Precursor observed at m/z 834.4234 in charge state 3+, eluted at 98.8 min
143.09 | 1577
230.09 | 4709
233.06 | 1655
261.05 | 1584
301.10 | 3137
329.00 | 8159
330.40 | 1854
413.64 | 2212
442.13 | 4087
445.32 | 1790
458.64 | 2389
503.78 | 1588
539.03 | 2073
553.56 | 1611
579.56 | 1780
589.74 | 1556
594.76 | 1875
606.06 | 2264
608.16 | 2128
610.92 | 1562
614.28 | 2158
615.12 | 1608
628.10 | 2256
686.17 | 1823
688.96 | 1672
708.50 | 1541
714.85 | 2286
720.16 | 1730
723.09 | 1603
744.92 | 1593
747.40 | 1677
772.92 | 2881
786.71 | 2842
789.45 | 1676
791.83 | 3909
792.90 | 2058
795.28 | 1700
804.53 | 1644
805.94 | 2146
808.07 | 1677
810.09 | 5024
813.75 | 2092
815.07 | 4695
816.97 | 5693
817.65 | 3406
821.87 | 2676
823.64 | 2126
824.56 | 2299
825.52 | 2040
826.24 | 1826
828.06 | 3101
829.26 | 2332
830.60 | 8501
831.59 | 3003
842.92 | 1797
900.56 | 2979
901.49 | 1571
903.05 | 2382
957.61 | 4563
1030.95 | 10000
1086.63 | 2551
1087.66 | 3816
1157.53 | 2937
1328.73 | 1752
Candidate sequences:
1. [Carbamyl]-ADVIFLDLEDAVAPDDKEQARK - low
Precursor neutral mass: 2500.248 Da
Fragment assignments: {"b(2)+": 230.09, "a(3)+": 301.10, "b(3)+": 329.00, "b(4)+": 442.13, "y(5)-NH3+ or b(11)-H2O++": 614.28, "b(13)++": 708.50, "y(14)++": 786.71, "y(15)++": 842.92, "y(16)++": 900.56, "y(18)++": 1030.95, "y(9)+": 1086.63, "y(10)+": 1157.53}

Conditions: The analysed material came from Methylorubrum extorquens PA1. Sample details: strain: PA1; material: bacterial cells; setting: in planta (Arabidopsis thaliana phyllosphere). The proteins were cleaved with trypsin. Measured on Orbitrap Fusion (HCD). Expect fragment mass errors of up to 0.5 m/z.